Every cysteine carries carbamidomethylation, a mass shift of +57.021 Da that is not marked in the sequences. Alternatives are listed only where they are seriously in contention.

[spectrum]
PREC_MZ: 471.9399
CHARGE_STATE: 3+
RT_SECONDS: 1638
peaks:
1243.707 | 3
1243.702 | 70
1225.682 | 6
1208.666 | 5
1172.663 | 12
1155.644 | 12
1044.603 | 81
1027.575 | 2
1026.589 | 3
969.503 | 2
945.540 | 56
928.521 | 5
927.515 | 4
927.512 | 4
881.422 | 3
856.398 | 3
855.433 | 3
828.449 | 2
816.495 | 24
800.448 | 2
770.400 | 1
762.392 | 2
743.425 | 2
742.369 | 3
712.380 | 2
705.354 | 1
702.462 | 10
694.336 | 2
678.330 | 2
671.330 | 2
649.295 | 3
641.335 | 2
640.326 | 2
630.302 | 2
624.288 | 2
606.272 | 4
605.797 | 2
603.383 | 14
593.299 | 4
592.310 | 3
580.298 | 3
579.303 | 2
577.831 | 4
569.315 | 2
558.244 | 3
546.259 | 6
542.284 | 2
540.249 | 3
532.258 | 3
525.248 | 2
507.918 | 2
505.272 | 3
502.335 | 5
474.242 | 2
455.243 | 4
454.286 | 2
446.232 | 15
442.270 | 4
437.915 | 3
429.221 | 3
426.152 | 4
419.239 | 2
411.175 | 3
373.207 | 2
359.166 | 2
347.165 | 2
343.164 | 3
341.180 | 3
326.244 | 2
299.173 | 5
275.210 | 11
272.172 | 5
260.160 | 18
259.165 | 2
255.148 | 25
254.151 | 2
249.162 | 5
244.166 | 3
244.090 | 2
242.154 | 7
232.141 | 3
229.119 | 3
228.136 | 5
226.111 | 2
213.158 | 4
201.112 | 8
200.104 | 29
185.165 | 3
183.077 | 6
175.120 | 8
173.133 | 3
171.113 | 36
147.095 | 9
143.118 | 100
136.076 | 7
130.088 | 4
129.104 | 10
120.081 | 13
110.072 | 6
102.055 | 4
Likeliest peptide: GIAQVENVTNIKK 0.99
Molecular formula: C61H108N18O20; Calculated monoisotopic mass: 1412.7987 Da; Precursor error: -0.6 ppm; Intensity explained: 61%; Protein: glycogen phosphorylase (A0A1Z5L001); Protein's organism: Ornithodoros moubata; Measured neutral mass: 1412.798 Da; Order not shown by the fragments: G1-I2, N7-V8, N10-I11
Assignments:
- 102.055: immonium E
- 129.104: y1-H2O
- 130.088: y1-NH3
- 143.118: a2
- 171.113: b2
- 200.104: internal-AQ
- 228.136: internal-QV
- 229.119: internal-VE
- 275.210: y2
- 299.173: internal-AQV
- 343.164: internal-VEN
- 502.335: y4
- 577.831: y10-H2O^2
- 603.383: y5
- 816.495: y7
- 945.540: y8
- 1026.589: y9-H2O
- 1027.575: y9-NH3
- 1044.603: y9
- 1155.644: y10-NH3
- 1172.663: y10
- 1225.682: y11-H2O
- 1243.702: y11

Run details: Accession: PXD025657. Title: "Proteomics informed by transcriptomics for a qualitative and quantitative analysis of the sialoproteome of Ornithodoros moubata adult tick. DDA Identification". The analysed material came from Ornithodoros moubata. Saliva of adult Ornithodoros moubata ticks was analysed separately for females and males to characterise the salivary proteome. Three biological replicate saliva pools per sex were run by label-free DDA LC-MS/MS. The enzyme used for digestion was trypsin. Instrument used: TripleTOF 6600.